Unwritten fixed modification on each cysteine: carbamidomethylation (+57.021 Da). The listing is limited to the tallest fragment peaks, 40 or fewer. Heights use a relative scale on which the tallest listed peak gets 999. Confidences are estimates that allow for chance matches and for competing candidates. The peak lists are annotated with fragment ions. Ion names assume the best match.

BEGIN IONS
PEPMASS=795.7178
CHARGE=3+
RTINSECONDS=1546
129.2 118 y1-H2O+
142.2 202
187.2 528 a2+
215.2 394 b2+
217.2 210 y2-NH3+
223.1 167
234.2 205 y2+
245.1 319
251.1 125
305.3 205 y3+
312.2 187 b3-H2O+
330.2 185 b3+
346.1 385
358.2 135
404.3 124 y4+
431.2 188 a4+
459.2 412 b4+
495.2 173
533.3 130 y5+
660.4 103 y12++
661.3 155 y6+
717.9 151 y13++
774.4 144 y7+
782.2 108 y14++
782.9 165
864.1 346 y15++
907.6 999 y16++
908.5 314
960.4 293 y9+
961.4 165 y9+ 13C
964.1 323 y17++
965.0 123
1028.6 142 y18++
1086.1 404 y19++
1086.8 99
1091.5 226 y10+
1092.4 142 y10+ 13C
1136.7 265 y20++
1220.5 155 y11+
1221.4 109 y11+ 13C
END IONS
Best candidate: ITDEISYEDVEMGELKEVASK (99%)
Mods: none
Calculated mass: 2384.1305 Da
Error: +0.5 ppm
Matched intensity: 76%
Protein's organism: Drosophila melanogaster
Residues the ladder does not order: G13-E14, S20-K21

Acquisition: Species in the dataset: Drosophila melanogaster and Homo sapiens. Experimental condition: strain: S2. The digest was prepared with trypsin. Acquired on Orbitrap Fusion. Fragments were measured at unit resolution, so match them within 0.5 m/z.